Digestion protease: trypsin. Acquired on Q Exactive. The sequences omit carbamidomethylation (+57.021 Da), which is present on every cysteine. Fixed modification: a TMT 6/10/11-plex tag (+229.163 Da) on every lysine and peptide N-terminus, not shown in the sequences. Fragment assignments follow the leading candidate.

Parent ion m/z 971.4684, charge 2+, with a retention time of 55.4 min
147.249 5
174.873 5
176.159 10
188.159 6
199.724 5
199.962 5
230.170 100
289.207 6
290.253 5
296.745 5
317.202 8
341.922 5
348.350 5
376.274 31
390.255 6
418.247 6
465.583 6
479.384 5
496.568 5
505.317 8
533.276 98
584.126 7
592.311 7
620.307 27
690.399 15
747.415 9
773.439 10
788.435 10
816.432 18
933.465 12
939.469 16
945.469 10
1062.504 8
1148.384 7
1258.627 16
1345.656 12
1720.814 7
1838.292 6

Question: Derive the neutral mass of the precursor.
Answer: 1940.922 Da, where the mass equals 2 times (m/z − 1.00728).

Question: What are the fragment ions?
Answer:
ion	m/z
y(1)	376.274
y(2)	505.317
y(4)	690.399
b(1)	317.202
b(2)	418.247
b(3)	533.276
b(4)	620.307
b(6)	816.432
b(7)	945.469
y(6)-CH4SO	933.465
y(7)-CH4SO	1062.504
y(9)-CH4SO	1258.627
y(10)-CH4SO	1345.656
a(1)	289.207
a(2)	390.255
a(4)	592.311
a(6)	788.435
precursor-CH4SO++	939.469
tag ion	230.170

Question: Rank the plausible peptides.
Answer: STDSPVECM(+15.99)GQEK
Probability correct: 0.99
Close rivals: none found

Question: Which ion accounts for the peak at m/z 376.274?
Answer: m/z 376.274 is assigned as y(1), that is, the last residue (K), charge 1+.

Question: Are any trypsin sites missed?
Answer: No.

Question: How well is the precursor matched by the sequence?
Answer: The computed m/z is 971.4685; the error is therefore -0.1 ppm.